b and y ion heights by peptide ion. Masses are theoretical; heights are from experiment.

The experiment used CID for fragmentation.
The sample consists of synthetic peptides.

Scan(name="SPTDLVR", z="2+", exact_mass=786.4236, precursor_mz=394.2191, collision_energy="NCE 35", mz_array=np.array([175.119,185.092,274.187,286.140,302.177,350.703,387.271,401.167,502.298,514.251,603.346,613.319,700.399]), intensity_array=np.array([8,52,13,6,24,100,30,3,38,5,91,6,9]), label=["y1","b2","y2","b3","y5^2","y6^2","y3","b4","y4","b5","y5","b6","y6"])

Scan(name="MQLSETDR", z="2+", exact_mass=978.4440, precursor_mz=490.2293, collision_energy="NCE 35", mz_array=np.array([175.119,260.622,360.680,391.194,424.709,460.222,520.236,607.268,720.352,848.411]), intensity_array=np.array([2,100,8,4,4,4,6,29,63,23]), label=["y1","y4^2","y6^2","y3","y7^2","b4","y4","y5","y6","y7"])

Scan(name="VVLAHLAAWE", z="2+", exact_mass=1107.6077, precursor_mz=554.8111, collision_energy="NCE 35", mz_array=np.array([199.144,312.228,317.208,334.140,383.265,405.177,455.743,476.214,481.285,505.277,520.324,589.298,633.408,704.445,726.357,775.482,797.394,910.478,961.562,1009.547]), intensity_array=np.array([12,3,27,48,2,24,13,4,69,2,5,3,8,57,5,100,11,68,81,1]), label=["b2","b3","b6^2","y2","b4","y3","y8^2","y4","b9^2","y9^2","b5","y5","b6","b7","y6","b8","y7","y8","b9","y9"])

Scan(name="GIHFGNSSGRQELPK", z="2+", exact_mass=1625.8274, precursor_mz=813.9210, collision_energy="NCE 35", mz_array=np.array([244.166,308.172,357.250,455.240,457.756,486.292,507.249,512.262,558.294,571.279,586.805,614.351,626.305,635.800,660.339,692.342,713.337,728.868,740.868,770.452,785.410,800.369,827.473,857.390,914.505,1001.537,1013.491,1115.580,1141.550,1172.602,1270.592,1319.670,1383.676]), intensity_array=np.array([15,16,14,10,1,5,1,5,1,4,1,5,25,49,10,100,8,68,17,14,8,3,7,2,10,12,7,8,6,40,39,26,94]), label=["y2","b3","y3","b4","y8^2","y4","b10^2","b5","y10^2","b11^2","y11^2","y5","b6","b12^2","y12^2","b13^2","b7","y13^2","b14^2","y6","y14^2","b8","y7","b9","y8","y9","b10","y10","b11","y11","b12","y12","b13"])